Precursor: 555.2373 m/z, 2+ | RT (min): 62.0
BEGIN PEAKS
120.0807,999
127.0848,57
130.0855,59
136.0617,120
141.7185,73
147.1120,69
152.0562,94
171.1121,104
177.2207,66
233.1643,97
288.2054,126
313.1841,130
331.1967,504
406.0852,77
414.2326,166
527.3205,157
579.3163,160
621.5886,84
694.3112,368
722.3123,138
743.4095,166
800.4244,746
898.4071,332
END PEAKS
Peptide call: LGFS[+79.9663]LT[+79.9663]PSK
Match confidence: near certain, 98%
Alternatives: nothing close
Backbone bonds with an ion: 3 of 8
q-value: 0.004
Source protein: Coilin (COIL, P38432)
Taxon: Homo sapiens
Residues the ladder does not order: L1-G2, F3-T6, P7-S8
Ions assigned: 120.0807 immonium F; 130.0855 y1-NH3; 147.1120 y1; 171.1121 b2; 313.1841 y3-H2O; 331.1967 y3; 414.2326 y4-H3PO4; 527.3205 y5-H3PO4; 694.3112 y6-H3PO4; 898.4071 y8-H3PO4

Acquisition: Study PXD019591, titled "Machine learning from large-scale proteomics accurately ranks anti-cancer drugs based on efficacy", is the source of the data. Derived from Homo sapiens. The sample: material: cancer cell line. Protein digestion was performed with trypsin. The peptides were measured on Q Exactive Plus.